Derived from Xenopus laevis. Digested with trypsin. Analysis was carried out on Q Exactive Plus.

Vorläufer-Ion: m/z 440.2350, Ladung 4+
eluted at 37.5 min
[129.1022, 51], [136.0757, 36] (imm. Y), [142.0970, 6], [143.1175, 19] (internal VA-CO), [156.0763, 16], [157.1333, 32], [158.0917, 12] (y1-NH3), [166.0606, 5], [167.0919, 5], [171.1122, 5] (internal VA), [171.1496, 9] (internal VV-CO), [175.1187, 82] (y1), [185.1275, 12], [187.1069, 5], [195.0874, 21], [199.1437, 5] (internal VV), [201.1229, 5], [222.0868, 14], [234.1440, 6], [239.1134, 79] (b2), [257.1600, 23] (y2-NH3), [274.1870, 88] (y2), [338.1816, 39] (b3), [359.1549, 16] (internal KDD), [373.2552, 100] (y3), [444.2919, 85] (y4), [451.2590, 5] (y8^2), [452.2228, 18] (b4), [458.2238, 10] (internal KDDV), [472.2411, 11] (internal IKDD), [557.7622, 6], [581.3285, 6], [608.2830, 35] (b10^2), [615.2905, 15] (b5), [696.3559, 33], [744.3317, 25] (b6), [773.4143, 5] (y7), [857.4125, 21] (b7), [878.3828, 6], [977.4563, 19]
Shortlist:
#1 THVNYEIKDDVAVVR (high)
Molecular formula: C77H124N22O25
Theoretical neutral mass: 1756.9108 Da
Precursor mass error: +0.1 ppm
Share of listed intensity explained: 75%
Precursor neutral mass: 1756.911 Da
Residues the ladder does not order: T1-H2